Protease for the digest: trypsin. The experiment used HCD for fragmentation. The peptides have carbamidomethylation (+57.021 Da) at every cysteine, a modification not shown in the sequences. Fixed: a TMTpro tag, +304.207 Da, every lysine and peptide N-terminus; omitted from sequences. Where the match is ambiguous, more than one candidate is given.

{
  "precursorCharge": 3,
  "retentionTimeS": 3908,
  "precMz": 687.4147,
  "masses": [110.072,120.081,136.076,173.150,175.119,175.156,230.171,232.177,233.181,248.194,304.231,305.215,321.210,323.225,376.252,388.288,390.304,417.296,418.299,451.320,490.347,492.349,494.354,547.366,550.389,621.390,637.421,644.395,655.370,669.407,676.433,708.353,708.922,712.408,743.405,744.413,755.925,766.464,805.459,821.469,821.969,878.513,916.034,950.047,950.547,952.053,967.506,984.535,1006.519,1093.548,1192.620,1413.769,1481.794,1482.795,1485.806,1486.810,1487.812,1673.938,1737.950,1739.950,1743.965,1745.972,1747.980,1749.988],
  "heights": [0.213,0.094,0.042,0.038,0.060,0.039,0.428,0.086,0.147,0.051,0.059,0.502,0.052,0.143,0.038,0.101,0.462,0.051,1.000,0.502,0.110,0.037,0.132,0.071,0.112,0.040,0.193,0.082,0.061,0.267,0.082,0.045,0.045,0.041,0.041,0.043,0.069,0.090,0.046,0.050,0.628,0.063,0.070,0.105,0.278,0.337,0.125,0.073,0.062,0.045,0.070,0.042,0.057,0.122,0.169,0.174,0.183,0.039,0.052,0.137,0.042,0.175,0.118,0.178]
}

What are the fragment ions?
| m/z | ion |
|---|---|
| 451.32 | y1 |
| 550.39 | y2 |
| 637.42 | y3 |
| 766.46 | y4 |
| 984.54 | y5 |
| 708.92 | y6++ |
| 821.97 | y8++ |
| 418.30 | b1 |
| 644.40 | b3 |
| 712.41 | b6++ |
| 755.93 | b7++ |
| 805.46 | b8++ |
| 967.51 | y5-NH3 |
| 390.30 | a1 |
| 1006.52 | int(PEKW[Dioxidation]E) |
| 1093.55 | int(PEKW[Dioxidation]ES) |
| 305.22 | cleaved tag |

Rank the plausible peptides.
1. LPEKW[Dioxidation]ESVK: 90%

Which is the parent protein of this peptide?
Ribosomal L1 domain-containing protein 1 (RSL1D1, O76021, Homo sapiens), residues 241 to 249.

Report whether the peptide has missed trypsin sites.
Cleavage was missed after K4, for a total of 1.

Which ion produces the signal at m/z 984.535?
The ion y5 accounts for m/z 984.535: the last 5 residues (WESVK), charge 1+.